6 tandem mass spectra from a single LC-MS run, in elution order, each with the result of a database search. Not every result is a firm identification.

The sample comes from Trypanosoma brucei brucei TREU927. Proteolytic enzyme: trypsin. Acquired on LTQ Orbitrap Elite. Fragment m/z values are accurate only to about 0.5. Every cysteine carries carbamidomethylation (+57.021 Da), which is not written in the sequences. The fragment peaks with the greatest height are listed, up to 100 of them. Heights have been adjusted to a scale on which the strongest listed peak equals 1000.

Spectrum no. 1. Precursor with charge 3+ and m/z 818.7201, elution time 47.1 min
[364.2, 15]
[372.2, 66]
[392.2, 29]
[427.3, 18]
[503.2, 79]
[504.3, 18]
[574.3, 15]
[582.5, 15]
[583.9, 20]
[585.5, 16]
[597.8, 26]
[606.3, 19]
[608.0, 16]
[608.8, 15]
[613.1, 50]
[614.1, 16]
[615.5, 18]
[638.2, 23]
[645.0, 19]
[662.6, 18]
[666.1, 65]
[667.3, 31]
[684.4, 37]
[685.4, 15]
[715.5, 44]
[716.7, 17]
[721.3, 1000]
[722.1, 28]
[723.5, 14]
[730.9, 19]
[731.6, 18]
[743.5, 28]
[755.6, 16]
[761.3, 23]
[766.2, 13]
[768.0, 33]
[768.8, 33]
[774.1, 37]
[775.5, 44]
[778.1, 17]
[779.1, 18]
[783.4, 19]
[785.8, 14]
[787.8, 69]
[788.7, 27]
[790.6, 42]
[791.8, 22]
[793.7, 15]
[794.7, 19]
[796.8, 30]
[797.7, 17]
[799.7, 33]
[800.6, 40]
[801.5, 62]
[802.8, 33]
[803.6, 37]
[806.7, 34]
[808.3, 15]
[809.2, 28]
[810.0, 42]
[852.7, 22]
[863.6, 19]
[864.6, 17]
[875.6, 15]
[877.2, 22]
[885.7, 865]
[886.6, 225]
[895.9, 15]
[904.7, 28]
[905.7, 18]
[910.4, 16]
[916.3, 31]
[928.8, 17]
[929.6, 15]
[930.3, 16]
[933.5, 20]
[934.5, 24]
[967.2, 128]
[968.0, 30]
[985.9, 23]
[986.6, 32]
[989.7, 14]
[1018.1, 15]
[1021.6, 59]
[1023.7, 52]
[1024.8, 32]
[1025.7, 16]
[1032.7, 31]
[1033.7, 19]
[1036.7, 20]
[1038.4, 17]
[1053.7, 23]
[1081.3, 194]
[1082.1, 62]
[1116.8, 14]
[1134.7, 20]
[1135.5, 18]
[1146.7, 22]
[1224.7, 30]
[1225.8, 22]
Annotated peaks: 721.3 y19^3+ | 885.7 y16^2+ | 1081.3 y19^2+ | 967.2 y17^2+ | 613.1 y11^2+ | 790.6 y7 | 684.4 b5 | 1032.7 y18^2+ | 1224.7 y11 | 1225.8 y11 isotope | 685.4 b5 isotope
Best hit: EYPMYPGEYVPAEHNTLSSLR via the M+1 peak, probability 0.90
Calculated monoisotopic mass: 2452.1369 Da
Protein match: Ribosomal protein S9 (Tb08.28F14.630, Q57W62)
Protein positions: 90-110
Neutral mass: 2453.138 Da (M+1 peak)
Residues the ladder does not order: E1-Y2, P6-V10, P11-H14, N15-R21

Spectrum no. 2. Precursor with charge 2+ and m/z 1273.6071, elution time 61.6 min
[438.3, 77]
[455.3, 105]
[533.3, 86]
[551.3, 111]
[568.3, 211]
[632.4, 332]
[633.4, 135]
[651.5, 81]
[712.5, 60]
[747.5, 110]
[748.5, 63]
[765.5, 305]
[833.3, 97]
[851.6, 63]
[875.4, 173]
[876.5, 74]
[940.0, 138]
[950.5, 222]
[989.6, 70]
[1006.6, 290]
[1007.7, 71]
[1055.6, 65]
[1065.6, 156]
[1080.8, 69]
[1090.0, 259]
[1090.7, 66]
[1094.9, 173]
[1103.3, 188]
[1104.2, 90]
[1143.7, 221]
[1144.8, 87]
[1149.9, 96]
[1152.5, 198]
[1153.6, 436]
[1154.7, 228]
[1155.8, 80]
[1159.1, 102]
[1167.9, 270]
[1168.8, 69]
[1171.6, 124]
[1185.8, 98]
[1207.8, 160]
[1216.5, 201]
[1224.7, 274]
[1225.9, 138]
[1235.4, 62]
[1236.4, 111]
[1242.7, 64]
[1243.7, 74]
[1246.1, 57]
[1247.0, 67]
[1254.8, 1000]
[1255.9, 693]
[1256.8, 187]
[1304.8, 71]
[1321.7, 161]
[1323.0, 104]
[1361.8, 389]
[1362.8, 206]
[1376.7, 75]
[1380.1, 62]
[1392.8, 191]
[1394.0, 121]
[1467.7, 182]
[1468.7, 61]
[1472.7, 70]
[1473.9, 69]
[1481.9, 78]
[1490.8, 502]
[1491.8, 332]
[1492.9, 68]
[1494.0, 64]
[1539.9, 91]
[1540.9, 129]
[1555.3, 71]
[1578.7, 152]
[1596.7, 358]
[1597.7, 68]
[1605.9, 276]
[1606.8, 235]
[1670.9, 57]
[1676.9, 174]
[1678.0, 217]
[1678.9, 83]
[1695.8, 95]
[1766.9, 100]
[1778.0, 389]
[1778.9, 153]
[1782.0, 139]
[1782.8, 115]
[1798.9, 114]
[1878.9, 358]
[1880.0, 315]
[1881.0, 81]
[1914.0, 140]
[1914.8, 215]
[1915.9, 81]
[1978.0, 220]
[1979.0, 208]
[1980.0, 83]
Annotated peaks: 1490.8 y12 | 1153.6 y9 | 1361.8 y11 | 1778.0 y15 | 1878.9 y16 | 632.4 y5 | 1491.8 y12 isotope | 1880.0 y16 isotope | 1006.6 y8 | 1605.9 y13 | 1224.7 y10 | 1167.9 y20^2+ | 1606.8 y13 isotope | 1154.7 y9 isotope | 1978.0 y17 | 1678.0 y14 isotope | 568.3 b5 | 1979.0 y17 isotope | 1362.8 y11 isotope | 1392.8 b13 | 1103.3 y19^2+ | 1676.9 y14 | 875.4 y7 | 1321.7 b12 | 1778.9 y15 isotope | 1914.0 b17 | 940.0 y16^2+ | 633.4 y5 isotope | 1394.0 b13 isotope | 1798.9 b16 | 551.3 b5-NH3 | 747.5 y6 | 455.3 b4 | 1539.9 b14 | 438.3 b4-NH3 | 876.5 y7 isotope | 1304.8 b12-NH3 | 1007.7 y8 isotope | 1472.7 y12-H2O | 1473.9 y12-H2O isotope | 1055.6 b10 | 748.5 y6 isotope | 851.6 b8-H2O | 1670.9 b15
Best hit: NPENIVTTADEHAFMQDWISAR via the M+1 peak, probability 0.90
Calculated monoisotopic mass: 2544.1703 Da
Protein match: Uncharacterized protein (Tb10.6k15.1200, Q38A53)
Protein positions: 450-471
Neutral mass: 2545.200 Da (M+1 peak)
Residues the ladder does not order: N1-P2, W18-R22

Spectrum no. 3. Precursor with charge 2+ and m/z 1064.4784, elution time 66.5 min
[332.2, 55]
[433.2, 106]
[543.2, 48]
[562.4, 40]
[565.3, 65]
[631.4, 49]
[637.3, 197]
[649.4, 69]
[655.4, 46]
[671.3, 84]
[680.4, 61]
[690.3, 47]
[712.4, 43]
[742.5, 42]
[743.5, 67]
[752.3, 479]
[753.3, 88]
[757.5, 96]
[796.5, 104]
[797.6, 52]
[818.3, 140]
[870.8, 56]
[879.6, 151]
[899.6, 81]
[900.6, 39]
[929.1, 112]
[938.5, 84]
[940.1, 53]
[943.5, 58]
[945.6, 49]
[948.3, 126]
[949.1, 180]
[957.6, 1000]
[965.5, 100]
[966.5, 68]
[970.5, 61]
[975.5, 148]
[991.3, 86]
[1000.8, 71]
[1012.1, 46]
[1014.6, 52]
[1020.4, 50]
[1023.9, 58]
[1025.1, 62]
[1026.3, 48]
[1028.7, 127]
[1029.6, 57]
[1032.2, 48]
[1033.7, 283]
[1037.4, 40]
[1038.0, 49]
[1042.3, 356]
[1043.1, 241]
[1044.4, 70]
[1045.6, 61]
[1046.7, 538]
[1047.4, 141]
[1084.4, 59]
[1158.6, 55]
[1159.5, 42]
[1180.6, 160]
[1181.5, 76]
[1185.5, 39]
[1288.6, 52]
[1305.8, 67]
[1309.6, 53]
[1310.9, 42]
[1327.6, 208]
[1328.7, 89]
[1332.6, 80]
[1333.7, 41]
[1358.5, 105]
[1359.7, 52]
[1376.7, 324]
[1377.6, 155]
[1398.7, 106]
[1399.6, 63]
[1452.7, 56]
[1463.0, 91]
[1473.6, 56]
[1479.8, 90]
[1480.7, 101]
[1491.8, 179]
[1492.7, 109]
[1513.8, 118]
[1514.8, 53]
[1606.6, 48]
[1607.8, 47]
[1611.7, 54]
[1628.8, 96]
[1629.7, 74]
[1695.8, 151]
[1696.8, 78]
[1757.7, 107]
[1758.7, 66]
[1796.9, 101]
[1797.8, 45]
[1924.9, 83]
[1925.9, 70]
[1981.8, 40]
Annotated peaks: 957.6 y18^2+ | 752.3 b7 | 1376.7 y13 | 637.3 b6 | 1491.8 y14 | 1377.6 y13 isotope | 879.6 y16^2+ | 1695.8 b15 | 929.1 y17^2+ | 1492.7 y14 isotope | 1757.7 y16 | 433.2 y5 | 796.5 y8 | 1480.7 b13 isotope | 1796.9 b16 | 1479.8 b13 | 753.3 b7 isotope | 1924.9 b18 | 1332.6 b12 | 1696.8 b15 isotope | 1044.4 y10 | 1925.9 b18 isotope | 649.4 y7 | 1758.7 y16 isotope | 970.5 b9 | 1084.4 b10 | 943.5 y9 | 1473.6 y14-H2O | 332.2 y4 | 1158.6 y11 | 797.6 y8 isotope | 1288.6 y12-NH3 | 631.4 y7-H2O | 1797.8 b16 isotope | 1159.5 y11 isotope | 1333.7 b12 isotope | 562.4 y6 | 1981.8 b19 | 1185.5 b11
Best hit: TIGVEDDAFNTFFSETGAGK plus a sodium ion in place of a proton (+21.982 Da), site not determined, probability 0.90
Protein match: Tubulin alpha chain (TB927.1.2340, Q4GYY5)
Protein positions: 41-60
Neutral mass: 2126.942 Da

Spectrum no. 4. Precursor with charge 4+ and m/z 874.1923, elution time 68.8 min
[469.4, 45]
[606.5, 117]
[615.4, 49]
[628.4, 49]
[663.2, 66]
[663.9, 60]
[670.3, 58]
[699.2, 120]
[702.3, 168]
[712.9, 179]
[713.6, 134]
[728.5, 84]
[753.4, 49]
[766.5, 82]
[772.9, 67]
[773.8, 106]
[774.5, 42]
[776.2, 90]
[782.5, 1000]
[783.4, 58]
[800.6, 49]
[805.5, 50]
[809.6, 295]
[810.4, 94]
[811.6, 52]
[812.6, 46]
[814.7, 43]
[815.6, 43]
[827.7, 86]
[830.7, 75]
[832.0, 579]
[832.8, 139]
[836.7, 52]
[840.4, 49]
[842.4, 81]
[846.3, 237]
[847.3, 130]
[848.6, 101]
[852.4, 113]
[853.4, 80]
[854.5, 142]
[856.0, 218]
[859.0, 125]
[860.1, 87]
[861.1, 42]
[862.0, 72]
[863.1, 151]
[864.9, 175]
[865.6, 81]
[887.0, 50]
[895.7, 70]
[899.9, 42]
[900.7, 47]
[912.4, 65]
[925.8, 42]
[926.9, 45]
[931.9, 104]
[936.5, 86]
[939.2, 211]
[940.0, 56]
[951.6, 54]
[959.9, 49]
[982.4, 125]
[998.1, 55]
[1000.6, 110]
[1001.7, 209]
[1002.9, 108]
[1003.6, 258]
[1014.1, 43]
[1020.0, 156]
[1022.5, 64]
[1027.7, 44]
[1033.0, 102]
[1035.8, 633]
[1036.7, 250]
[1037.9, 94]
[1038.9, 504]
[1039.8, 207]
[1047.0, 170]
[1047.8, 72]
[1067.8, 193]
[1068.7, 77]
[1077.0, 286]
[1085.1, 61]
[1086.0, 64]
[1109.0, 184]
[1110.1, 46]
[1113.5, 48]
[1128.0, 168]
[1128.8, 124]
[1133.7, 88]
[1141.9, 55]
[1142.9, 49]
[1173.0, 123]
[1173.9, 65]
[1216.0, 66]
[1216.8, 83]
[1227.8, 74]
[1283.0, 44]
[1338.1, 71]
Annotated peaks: 1035.8 y17^2+ | 1038.9 y26^3+ | 712.9 b13^2+ | 702.3 b7 | 1020.0 b19^2+ | 606.5 b11^2+ | 936.5 y7 or b9 | 728.5 y11^2+ | 1227.8 y9 | 1085.1 y18^2+ | 951.6 y15^2+
Best hit: IGPIGLEPHQFNVPAELGFVEQYDNLQYKR plus a sodium ion in place of a proton (+21.982 Da), site not determined, probability 0.40; alternatively something unlisted, probability 0.60
Neutral mass: 3492.740 Da

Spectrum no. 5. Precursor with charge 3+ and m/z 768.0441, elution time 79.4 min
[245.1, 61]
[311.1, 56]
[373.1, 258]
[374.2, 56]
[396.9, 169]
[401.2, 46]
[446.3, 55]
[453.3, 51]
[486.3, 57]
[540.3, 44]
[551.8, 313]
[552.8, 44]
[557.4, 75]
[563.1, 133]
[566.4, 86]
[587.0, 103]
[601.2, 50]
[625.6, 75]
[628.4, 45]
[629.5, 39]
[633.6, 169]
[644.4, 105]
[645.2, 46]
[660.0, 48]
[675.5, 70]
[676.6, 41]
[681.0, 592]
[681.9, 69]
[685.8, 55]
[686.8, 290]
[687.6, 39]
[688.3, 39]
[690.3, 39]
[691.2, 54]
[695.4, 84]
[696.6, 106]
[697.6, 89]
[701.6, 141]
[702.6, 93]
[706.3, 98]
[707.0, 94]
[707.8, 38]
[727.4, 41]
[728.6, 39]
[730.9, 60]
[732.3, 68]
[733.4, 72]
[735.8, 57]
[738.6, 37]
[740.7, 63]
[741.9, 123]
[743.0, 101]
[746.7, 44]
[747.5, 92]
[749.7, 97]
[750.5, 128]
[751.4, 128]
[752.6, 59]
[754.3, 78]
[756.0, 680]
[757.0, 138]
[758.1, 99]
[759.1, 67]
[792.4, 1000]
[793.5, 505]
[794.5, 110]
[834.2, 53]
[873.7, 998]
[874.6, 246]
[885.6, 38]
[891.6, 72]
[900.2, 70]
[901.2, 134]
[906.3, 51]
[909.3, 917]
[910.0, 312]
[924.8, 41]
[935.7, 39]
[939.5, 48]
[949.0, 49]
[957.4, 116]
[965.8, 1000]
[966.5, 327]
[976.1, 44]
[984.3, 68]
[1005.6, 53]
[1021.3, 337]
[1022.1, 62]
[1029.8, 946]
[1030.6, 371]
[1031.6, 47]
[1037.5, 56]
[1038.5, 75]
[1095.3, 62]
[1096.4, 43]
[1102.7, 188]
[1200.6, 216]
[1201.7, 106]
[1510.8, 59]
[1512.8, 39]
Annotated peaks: none made
Best hit: none found
Neutral mass: 2301.110 Da

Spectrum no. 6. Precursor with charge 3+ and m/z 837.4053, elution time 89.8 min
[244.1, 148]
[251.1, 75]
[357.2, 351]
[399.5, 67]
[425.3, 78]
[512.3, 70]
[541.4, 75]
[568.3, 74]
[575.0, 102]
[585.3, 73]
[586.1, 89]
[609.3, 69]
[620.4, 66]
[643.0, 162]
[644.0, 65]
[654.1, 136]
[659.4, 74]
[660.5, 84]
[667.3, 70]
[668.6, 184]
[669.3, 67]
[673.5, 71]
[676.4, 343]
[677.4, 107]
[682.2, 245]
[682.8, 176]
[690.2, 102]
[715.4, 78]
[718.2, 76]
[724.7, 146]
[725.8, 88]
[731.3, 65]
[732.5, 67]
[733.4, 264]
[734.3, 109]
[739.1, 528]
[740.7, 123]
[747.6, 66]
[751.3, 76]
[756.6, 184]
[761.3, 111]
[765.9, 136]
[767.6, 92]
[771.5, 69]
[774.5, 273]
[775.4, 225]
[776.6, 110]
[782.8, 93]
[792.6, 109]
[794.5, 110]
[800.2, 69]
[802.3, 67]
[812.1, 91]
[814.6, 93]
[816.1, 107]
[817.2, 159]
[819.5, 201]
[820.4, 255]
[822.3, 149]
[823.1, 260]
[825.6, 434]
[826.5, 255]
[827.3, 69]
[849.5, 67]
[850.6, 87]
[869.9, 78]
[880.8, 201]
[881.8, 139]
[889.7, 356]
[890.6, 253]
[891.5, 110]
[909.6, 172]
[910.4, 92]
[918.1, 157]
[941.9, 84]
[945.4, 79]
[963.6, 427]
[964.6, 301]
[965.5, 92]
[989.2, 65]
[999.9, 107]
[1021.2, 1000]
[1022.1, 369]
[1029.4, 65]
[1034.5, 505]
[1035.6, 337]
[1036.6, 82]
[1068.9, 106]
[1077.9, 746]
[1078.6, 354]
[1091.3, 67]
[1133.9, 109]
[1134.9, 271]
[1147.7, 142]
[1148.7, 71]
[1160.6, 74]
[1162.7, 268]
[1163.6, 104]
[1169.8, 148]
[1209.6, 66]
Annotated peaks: 1021.2 y18^2+ | 1077.9 y19^2+ | 739.1 b12^2+ | 1034.5 y10 | 825.6 y15^2+ | 963.6 y9 or y17^2+ | 889.7 b15^2+ | 357.2 b3 | 676.4 y6 | 1035.6 y10 isotope | 774.5 b13^2+ | 1162.7 y21^2+ | 733.4 y7 | 756.6 y20^3+ | 643.0 y12^2+ or y17^3+ | 918.1 b16^2+ | 244.1 b2 | 1147.7 y11 | 734.3 y7 isotope | 677.4 y6 isotope | 659.4 y6-NH3 | 585.3 b5 | 1148.7 y11 isotope | 732.5 b6
Best hit: WGLLDFETIEHLAETGPFAGER + a sodium ion in place of a proton (+21.982 Da) (site open), probability 0.90
Protein match: Uncharacterized protein (Tb05.30F7.370, Q57VF6)
Protein positions: 234-255
Neutral mass: 2509.194 Da